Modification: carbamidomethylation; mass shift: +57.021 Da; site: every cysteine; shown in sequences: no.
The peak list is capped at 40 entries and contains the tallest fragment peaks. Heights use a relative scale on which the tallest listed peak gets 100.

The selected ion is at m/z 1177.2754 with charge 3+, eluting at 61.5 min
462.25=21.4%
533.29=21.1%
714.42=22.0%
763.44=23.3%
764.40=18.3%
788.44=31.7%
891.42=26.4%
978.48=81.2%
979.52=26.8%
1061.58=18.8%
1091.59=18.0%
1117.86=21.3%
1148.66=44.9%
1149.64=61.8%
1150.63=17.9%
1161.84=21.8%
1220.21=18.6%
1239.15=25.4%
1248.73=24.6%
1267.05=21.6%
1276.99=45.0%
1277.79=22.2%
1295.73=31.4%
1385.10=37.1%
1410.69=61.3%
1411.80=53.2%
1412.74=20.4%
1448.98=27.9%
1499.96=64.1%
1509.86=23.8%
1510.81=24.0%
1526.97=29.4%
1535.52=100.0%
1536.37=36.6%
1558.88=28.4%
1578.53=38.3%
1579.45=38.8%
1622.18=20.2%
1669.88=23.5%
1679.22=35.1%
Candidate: TLASNKVPTAALAYVEDLYVDFGLSQETASSIR
Match probability: 99%
Mods: none | Elemental formula: C157H249N39O53 | Theoretical neutral mass: 3528.7988 Da | Cleavages seen: 14 of 32 | Organism: Chlamydomonas reinhardtii | Precursor neutral mass: 3528.804 Da | Order not fixed by the main ion series: T1-V7, P8-Y19, I32-R33
Annotation: 978.48 is y9, 1149.64 is b12-H2O, 1410.69 is y13, 1411.80 is y13 isotope, 1276.99 is b24²⁺, 1148.66 is y11, 1578.53 is b30²⁺, 1295.73 is y12, 1448.98 is b27²⁺, 979.52 is y9 isotope, 891.42 is y8, 1510.81 is y14 isotope, 1509.86 is y14, 763.44 is y7, 714.42 is b7, 462.25 is y4, 533.29 is y5, 1622.18 is b31²⁺, 1220.21 is b23²⁺, 1091.59 is y10, 1150.63 is b12-H2O isotope

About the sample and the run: The material is from Chlamydomonas reinhardtii. Co-fractionation mass spectrometry (CF-MS) of Chlamydomonas reinhardtii native protein extracts, used to find conserved plant protein complexes. Whole-organism extract of strain UTEX 90 was separated by size exclusion and by ion exchange chromatography. An attempted nuclear extract of the cell-wall-less strain UTEX 2337 was separated by size exclusion. Each fraction was analysed by LC-MS/MS. Recorded for this sample: run type: fraction series; material: whole cells; fraction: 50. The peptides result from digestion with trypsin. Precursor fragmentation: CID. Low-resolution MS/MS; allow 0.5 m/z on fragment masses.